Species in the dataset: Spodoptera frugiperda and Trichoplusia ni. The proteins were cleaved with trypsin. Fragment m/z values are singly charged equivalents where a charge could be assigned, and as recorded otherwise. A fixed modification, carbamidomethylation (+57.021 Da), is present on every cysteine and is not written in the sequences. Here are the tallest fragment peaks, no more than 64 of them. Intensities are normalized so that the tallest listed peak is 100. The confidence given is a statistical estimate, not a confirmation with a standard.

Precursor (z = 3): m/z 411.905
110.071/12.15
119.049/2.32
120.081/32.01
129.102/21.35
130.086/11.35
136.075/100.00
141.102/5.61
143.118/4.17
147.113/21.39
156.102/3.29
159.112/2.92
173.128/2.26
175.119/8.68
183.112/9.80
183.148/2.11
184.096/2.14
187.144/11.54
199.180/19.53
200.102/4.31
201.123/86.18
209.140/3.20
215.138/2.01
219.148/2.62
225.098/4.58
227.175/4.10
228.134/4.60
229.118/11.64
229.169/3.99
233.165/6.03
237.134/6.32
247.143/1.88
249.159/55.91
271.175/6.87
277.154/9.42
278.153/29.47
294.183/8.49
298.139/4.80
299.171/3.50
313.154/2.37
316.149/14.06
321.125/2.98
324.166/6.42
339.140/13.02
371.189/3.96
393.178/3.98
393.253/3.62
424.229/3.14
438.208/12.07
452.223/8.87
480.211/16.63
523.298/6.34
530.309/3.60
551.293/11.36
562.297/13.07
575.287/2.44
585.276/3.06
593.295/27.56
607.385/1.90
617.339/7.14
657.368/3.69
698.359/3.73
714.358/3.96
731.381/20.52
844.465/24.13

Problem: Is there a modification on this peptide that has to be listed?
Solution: Negative.

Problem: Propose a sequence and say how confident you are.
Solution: {"LYILNSHVFK": 0.99}

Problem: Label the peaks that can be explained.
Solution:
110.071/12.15 imm. H
119.049/2.32 none
120.081/32.01 imm. F
129.102/21.35 y1-H2O+
130.086/11.35 y1-NH3+
136.075/100.00 imm. Y
141.102/5.61 none
143.118/4.17 none
147.113/21.39 y1+
156.102/3.29 none
159.112/2.92 none
173.128/2.26 none
175.119/8.68 none
183.112/9.80 none
183.148/2.11 none
184.096/2.14 none
187.144/11.54 none
199.180/19.53 internal IL-CO
200.102/4.31 none
201.123/86.18 none
209.140/3.20 internal HV-CO
215.138/2.01 none
219.148/2.62 internal VF-CO
225.098/4.58 internal SH
227.175/4.10 internal IL
228.134/4.60 internal LN
229.118/11.64 none
229.169/3.99 none
233.165/6.03 none
237.134/6.32 internal HV
247.143/1.88 internal VF
249.159/55.91 a2+
271.175/6.87 none
277.154/9.42 b2+
278.153/29.47 none
294.183/8.49 y2+
298.139/4.80 none
299.171/3.50 none
313.154/2.37 none
316.149/14.06 none
321.125/2.98 none
324.166/6.42 internal SHV
339.140/13.02 internal NSH
371.189/3.96 none
393.178/3.98 none
393.253/3.62 y3+
424.229/3.14 none
438.208/12.07 internal NSHV
452.223/8.87 internal LNSH
480.211/16.63 none
523.298/6.34 none
530.309/3.60 y4+
551.293/11.36 none
562.297/13.07 none
575.287/2.44 none
585.276/3.06 none
593.295/27.56 none
607.385/1.90 none
617.339/7.14 y5+
657.368/3.69 none
698.359/3.73 none
714.358/3.96 y6-NH3+
731.381/20.52 y6+
844.465/24.13 y7+

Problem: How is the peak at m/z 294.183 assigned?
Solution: m/z 294.183 = y2+; the last 2 residues (FK), charge 1+.

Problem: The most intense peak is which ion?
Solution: m/z 136.075, ion imm. Y, the immonium ion of tyrosine.

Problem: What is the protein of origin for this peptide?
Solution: SFRICE_010901 (SFRICE_010901, A0A2H1VS26, Spodoptera frugiperda), residues 41 to 50; number of other genes with the same peptide: 1.

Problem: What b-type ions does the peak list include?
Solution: b2.